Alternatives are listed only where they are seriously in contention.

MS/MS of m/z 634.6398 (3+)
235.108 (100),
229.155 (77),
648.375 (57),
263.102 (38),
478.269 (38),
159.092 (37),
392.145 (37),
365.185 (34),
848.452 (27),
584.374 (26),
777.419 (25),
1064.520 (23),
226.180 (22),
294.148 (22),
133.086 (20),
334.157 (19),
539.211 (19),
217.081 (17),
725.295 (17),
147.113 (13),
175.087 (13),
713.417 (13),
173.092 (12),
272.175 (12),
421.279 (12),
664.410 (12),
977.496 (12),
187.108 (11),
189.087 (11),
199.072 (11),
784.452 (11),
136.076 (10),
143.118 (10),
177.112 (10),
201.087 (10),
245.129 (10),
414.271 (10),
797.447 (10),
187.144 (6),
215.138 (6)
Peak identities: [(147.113, "y1"), (294.148, "y2"), (365.185, "y3"), (478.269, "y4"), (648.375, "y6"), (777.419, "y7"), (848.452, "y8"), (977.496, "y9"), (1064.520, "y10"), (263.102, "b2"), (392.145, "b3"), (539.211, "b4"), (725.295, "b5"), (414.271, "y4-CH4SO"), (584.374, "y6-CH4SO"), (713.417, "y7-CH4SO"), (784.452, "y8-CH4SO"), (235.108, "a2"), (173.092, "EA-CO internal"), (189.087, "SE-CO internal"), (199.072, "SE-H2O internal"), (201.087, "EA internal"), (217.081, "SE internal"), (334.157, "FW internal"), (159.092, "W immonium")]
Best hit: DFEFWLSEAEGLLAM[Oxidation]K, 99%
Modifications: oxidation on M15; Molecular formula: C88H128N18O27S; Theoretical neutral mass: 1900.8917 Da; Precursor error: +3.1 ppm; Explained intensity: 73%; Cleavages seen: 13 of 15; Species: Mus musculus; Observed mass: 1900.898 Da

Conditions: Species sampled: Mus musculus. Sample details: material: brain. Proteolytic enzyme: trypsin. Measured on Q Exactive.